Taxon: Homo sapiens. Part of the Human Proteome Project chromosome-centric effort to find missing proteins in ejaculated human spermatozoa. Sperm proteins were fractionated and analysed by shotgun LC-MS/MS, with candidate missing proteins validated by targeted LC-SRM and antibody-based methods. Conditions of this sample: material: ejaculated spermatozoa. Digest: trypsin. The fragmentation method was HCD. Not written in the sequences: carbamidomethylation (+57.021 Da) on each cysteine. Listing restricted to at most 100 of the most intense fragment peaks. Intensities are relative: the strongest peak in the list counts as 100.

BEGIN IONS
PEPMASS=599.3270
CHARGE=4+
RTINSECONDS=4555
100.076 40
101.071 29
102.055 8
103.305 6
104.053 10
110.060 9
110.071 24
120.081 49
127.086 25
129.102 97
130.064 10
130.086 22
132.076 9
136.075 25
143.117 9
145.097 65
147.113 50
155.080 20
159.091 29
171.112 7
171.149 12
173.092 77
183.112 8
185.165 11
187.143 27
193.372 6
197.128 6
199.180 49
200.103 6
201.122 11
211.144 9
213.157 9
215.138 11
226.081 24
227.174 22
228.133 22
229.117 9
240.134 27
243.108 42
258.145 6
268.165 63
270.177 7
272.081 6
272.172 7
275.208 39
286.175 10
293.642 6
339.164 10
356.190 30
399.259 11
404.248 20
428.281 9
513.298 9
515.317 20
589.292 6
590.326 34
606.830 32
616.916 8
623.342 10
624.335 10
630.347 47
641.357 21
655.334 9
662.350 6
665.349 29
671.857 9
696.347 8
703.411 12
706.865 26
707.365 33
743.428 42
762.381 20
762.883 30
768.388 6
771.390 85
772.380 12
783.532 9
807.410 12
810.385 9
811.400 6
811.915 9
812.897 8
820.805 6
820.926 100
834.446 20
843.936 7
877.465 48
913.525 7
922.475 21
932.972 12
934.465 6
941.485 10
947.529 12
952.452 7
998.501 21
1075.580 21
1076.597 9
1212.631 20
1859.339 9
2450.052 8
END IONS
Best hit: ATLLNQLVEAEHQIMLWEKK
ID confidence: 99%
Modifications: none
Elemental formula: C108H176N28O31S
Calculated mass: 2393.2777 Da
Precursor mass error: +0.5 ppm
Taxon: Homo sapiens
Residues the ladder does not order: A1-T2, A10-E11
Identified fragments: 101.071: immonium Q, 102.055: immonium E, 104.053: immonium M, 110.071: immonium H, 129.102: y1-H2O+, 130.086: y1-NH3+, 145.097: a2+, 147.113: y1+, 155.080: b2-H2O+, 159.091: immonium W, 173.092: b2+, 185.165: int(LV-CO), 187.143: int(TL-CO), 197.128: int(TL-H2O), 199.180: int(LL-CO), 201.122: int(VE-CO), 213.157: int(LV), 215.138: int(TL), 227.174: int(LL), 228.133: int(LN), 229.117: int(VE), 240.134: int(EK-H2O), 243.108: int(NQ), 258.145: int(EK), 268.165: b3-H2O+, 275.208: y2+, 286.175: b3+, 356.190: int(LNQ), 399.259: b4+, 404.248: y3+, 513.298: b5+, 590.326: y4+, 606.830: y9++, 623.342: b6-H2O+, 624.335: b6-NH3+, 641.357: b6+, 662.350: y10-H2O++, 703.411: y5+, 706.865: y11++, 707.365: y11++ iso1, 762.381: y12-H2O++, 762.883: y12-NH3++, 771.390: y12++, 811.915: y13-H2O++, 820.926: y13++, 834.446: y6+, 877.465: y14++, 932.972: y15-NH3++, 941.485: y15++, 947.529: y7+, 998.501: y16++, 1075.580: y8+